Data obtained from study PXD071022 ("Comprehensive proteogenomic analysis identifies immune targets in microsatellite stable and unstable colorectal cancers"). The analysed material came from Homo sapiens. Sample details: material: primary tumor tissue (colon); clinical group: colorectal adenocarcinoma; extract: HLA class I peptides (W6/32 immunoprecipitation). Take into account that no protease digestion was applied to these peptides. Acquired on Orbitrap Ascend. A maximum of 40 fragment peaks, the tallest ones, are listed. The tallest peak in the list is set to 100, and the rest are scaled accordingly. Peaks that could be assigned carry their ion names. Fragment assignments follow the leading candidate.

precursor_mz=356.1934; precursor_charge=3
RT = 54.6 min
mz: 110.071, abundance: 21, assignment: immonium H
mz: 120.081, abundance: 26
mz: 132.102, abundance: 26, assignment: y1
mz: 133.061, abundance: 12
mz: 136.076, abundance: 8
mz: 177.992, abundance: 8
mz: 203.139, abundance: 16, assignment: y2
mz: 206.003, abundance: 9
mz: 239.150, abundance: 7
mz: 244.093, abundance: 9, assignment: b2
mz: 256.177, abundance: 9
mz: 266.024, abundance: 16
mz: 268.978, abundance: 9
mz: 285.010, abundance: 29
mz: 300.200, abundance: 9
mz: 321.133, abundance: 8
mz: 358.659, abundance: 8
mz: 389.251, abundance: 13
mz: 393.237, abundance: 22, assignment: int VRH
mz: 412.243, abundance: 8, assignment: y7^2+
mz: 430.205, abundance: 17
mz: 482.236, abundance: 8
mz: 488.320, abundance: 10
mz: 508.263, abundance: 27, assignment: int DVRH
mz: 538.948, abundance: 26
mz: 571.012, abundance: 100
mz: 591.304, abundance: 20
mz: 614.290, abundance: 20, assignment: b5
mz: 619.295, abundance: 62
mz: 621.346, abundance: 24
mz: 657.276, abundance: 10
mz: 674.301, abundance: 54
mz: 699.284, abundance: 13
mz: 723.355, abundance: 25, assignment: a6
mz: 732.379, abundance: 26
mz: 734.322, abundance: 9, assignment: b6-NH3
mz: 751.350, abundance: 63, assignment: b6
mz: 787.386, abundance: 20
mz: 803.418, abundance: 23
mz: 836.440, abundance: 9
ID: DQDVRHLAL
Conf.: 98%
Other candidates: nothing close
Modifications: none
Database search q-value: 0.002
Taxon: Homo sapiens
Precursor neutral mass: 1065.558 Da